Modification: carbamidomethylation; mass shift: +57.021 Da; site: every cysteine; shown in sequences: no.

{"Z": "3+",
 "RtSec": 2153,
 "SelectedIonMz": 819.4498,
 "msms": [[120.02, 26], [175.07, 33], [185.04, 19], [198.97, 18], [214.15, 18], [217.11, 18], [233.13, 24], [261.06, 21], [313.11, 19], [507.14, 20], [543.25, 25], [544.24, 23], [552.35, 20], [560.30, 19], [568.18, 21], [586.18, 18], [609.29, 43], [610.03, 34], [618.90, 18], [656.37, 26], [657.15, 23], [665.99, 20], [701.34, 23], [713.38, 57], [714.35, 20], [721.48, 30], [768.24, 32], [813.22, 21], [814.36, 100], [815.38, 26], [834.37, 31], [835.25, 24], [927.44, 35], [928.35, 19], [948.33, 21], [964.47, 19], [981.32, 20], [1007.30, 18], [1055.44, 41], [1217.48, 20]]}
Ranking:
1) IFSSMHISGEQLAQLTGIAALLR, probable, 90%
PTMs: none | Chemical formula: C109H182N30O32S | Monoisotopic mass: 2455.3257 Da | Explained intensity: 54% | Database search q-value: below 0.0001 | Observed mass: 2455.328 Da
Fragment assignments: imm F = 120.02 | y1 = 175.07 | a2 = 233.13 | b2 = 261.06 | y5 = 543.25 | b11²⁺ = 609.29 | y6 = 656.37 | b12²⁺ = 665.99 | b13²⁺ = 701.34 | y7 = 713.38 | y7 isotope = 714.35 | y8 = 814.36 | y8 isotope = 815.38 | y9 = 927.44 | y9 isotope = 928.35 | b18-H2O²⁺ = 948.33 | y10 or y20²⁺ = 1055.44 | b11 = 1217.48

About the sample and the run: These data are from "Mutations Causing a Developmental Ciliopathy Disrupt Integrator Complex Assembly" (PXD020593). The study covers Drosophila melanogaster and Homo sapiens. Sample details: strain: S2. The proteins were cleaved with trypsin. Spectrometer: Orbitrap Fusion. Expect fragment mass errors of up to 0.5 m/z.